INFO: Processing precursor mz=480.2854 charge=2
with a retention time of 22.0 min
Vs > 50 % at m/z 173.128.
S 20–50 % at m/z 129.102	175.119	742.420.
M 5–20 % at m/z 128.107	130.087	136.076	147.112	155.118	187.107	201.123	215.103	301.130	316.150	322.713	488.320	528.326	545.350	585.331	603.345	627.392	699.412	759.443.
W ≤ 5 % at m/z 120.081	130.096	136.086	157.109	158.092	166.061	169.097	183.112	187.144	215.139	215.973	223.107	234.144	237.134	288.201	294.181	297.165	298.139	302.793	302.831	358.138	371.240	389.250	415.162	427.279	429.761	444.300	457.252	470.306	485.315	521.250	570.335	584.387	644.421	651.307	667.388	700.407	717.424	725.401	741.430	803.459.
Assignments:
157.109 y(1)-H2O
158.092 y(1)-NH3
173.128 a(2)
175.119 y(1)
183.112 b(2)-H2O
187.107 int. VD-CO
187.144 int. TI-CO
201.123 b(2)
215.103 int. VD
215.139 int. TI
298.139 b(3)-H2O
316.150 b(3)
322.713 y(5)^2+
371.240 int. TIR
427.279 y(3)-NH3
429.761 y(7)^2+
444.300 y(3)
470.306 int. VTIR
528.326 y(4)-NH3
545.350 y(4)
627.392 y(5)-NH3
644.421 y(5)
741.430 y(6)-H2O
742.420 y(6)-NH3
759.443 y(6)
Peptide call: TVDVTIRR
Conf.: firm
Mods: none | Elemental formula: C40H74N14O13 | Monoisotopic mass: 958.5560 Da | Error: +0.3 ppm | Share of listed intensity explained: 63% | Organism: Proteus mirabilis | Neutral mass: 958.556 Da | Order not shown by the fragments: I6-R7

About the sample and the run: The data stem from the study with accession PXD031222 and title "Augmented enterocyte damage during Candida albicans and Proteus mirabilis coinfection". Species in the dataset: Candida albicans and Proteus mirabilis HI4320. Recorded for this sample: strain: HI4320; medium: KBM cell culture medium; treatment: none (unconditioned medium); time: 5 h. Cleavage enzyme: trypsin. For these measurements the instrument was Q Exactive HF.